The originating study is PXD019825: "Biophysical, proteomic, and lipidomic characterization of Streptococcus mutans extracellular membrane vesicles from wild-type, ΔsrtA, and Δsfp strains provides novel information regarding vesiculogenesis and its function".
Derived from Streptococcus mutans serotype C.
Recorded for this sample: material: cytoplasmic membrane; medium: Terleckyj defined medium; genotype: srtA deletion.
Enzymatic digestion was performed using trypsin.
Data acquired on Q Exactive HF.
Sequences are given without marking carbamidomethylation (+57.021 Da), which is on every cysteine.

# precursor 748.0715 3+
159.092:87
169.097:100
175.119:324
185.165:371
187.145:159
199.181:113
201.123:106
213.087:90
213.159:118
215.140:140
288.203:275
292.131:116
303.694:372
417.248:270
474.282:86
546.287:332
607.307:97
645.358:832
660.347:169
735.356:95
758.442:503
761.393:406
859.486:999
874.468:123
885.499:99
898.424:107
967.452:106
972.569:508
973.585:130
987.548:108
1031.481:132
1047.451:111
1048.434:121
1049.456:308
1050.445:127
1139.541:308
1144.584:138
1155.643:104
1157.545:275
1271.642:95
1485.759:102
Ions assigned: 175.119 y(1) +R; 288.203 y(2) +L; 417.248 y(3) +E; 546.287 y(4) +E; 645.358 y(5) +V; 758.442 y(6) +L; 859.486 y(7) +T; 972.569 y(8) +L; 607.307 b(5); 735.356 b(6) +Q; 898.424 b(7) +Y; 1157.545 b(10) +SAT; 967.452 b(8)-H2O; 1139.541 b(10)-H2O; 185.165 int LV-CO; 187.145 int TL-CO; 213.159 int LV; 215.140 int TL; 292.131 int YQ
What it could be: {"KTDVYQYSATLLTLVEELR": "very strong"}
Formula: C101H164N24O33; Calculated mass: 2241.1893 Da; Precursor error: +1.5 ppm; Explained intensity: 65%; Bond coverage: 12 of 18; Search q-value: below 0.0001; Protein match: CCA-adding enzyme (cca, Q8DUL8); Precursor neutral mass: 2241.193 Da
Likely co-fragmented peptide: IMREEFDKIGAVEMLAPALLTADLWR, 4+, precursor 747.90. Ions: 474.282 y(3); 660.347 y(5); 761.393 y(6); 1155.643 y(10)